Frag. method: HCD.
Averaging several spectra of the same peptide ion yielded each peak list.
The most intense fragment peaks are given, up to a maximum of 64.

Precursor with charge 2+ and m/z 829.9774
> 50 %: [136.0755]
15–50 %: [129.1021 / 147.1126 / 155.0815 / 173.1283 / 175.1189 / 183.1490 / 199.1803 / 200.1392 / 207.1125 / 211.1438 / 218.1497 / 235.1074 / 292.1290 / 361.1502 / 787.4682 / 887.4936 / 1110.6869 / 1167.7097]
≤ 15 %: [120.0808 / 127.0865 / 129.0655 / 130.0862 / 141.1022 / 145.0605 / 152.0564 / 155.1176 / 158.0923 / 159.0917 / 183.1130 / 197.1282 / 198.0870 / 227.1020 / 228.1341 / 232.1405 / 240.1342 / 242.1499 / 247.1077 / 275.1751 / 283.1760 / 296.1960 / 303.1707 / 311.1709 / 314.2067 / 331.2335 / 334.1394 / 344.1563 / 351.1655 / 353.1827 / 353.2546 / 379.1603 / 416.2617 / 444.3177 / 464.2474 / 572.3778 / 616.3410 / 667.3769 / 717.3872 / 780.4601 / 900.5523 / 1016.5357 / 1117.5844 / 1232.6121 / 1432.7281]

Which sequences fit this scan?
{"YAGSLGPLLSQQLIAK": "99%"}

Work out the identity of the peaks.
y1+ (147.1126); y2+ (218.1497); y3+ (331.2335); y4+ (444.3177); y5+ (572.3778); y7+ (787.4682); y8+ (900.5523); y10+ (1110.6869); y11+ (1167.7097); b2+ (235.1074); b3+ (292.1290); b4+ (379.1603); y1-H2O+ (129.1021); y1-NH3+ (130.0862); y2-H2O+ (200.1392); y3-NH3+ (314.2067); b4-H2O+ (361.1502); a2+ (207.1125); a4+ (351.1655); int GP-CO (127.0865); int AG (129.0655); int GS (145.0605); int GP (155.0815); int PL-CO (183.1490); int PL (211.1438); int QL (242.1499); int SQQ (344.1563); int PLLSQQ (667.3769); Y immonium (136.0755)